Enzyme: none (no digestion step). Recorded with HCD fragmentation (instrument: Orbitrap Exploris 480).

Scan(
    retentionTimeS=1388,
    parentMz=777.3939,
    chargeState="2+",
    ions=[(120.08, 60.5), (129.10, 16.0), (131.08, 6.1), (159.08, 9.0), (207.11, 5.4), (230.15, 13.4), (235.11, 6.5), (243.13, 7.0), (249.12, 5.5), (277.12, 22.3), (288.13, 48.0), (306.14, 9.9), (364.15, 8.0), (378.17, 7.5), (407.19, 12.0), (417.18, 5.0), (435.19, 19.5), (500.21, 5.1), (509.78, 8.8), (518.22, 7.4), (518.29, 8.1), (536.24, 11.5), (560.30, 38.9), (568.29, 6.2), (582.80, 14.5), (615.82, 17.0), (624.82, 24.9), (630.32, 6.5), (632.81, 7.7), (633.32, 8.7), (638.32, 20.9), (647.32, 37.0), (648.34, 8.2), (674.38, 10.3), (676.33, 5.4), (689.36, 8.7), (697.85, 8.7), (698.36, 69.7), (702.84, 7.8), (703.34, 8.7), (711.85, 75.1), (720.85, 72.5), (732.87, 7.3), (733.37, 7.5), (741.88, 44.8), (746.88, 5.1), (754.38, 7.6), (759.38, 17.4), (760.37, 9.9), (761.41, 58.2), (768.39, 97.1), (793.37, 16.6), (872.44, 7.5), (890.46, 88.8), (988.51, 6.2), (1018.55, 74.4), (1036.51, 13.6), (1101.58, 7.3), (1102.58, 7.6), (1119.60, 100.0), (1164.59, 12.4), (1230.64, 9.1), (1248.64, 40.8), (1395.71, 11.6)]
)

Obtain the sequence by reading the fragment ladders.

The precursor m/z of 777.3939 at charge 2+ translates to a neutral mass of 1552.773 Da.

y ions in order from the C-terminus, measured from water plus a proton (19.018):
y 518.29: +499.27 = an unresolved gap
y 674.38: +156.09 = R
y 761.41: +87.03 = S
y 890.46: +129.05 = E
y 1018.55: +128.09 = K
y 1119.60: +101.05 = T
y 1248.64: +129.04 = E
y 1395.71: +147.07 = F
Final y -> MH+: 158.07 = perhaps A + S, or G + T (order unknown)

b-ion ladder, read starting at the N-terminus, from a single proton (1.007):
b2 159.08: +158.07 = perhaps A + S, or G + T (order unknown)
b3 306.14: +147.06 = F
b4 435.19: +129.05 = E
b5 536.24: +101.05 = T
b7 793.37: +257.13 = perhaps A + W, or E + K, or R + T (order unknown)
b9 1036.51: +243.14 = perhaps D + K, or R + S (order unknown)
b10 1164.59: +128.08 = K
From the last b ion to the whole peptide (MH+ - H2O): 371.18 = an unresolved gap

These singly charged ions give only part of the sequence: [158.07 Da]FETKESRK[371.18 Da].

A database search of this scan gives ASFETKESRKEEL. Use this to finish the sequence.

AS weighs 158.069, for the gap of 158.07.
EEL weighs 371.169, for the gap of 371.18.
The peptide's calculated mass is 1552.773 Da.

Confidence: 0.99
Peak labels: 120.08 imm(F), 131.08 a(2), 159.08 b(2), 207.11 int(SF-CO), 230.15 int(TK), 235.11 int(SF), 243.13 y(2)-H2O, 249.12 int(FE-CO), 277.12 int(FE), 288.13 b(3)-H2O, 306.14 b(3), 364.15 int(SFE), 378.17 int(FET), 407.19 a(4), 417.18 b(4)-H2O, 435.19 b(4), 509.78 y(8)++, 518.29 y(4), 536.24 b(5), 560.30 y(9)++, 582.80 b(10)++, 615.82 y(10)-H2O++, 624.82 y(10)++, 638.32 b(11)-H2O++, 647.32 b(11)++, 674.38 y(5), 689.36 y(11)-H2O++, 698.36 y(11)++, 702.84 b(12)-H2O++, 703.34 b(12)-NH3++, 711.85 b(12)++, 732.87 y(12)-H2O++, 733.37 y(12)-NH3++, 741.88 y(12)++, 761.41 y(6), 768.39 p-H2O++, 793.37 b(7), 872.44 y(7)-H2O, 890.46 y(7), 1018.55 y(8), 1036.51 b(9), 1101.58 y(9)-H2O, 1102.58 y(9)-NH3, 1119.60 y(9), 1164.59 b(10), 1230.64 y(10)-H2O, 1248.64 y(10), 1395.71 y(11)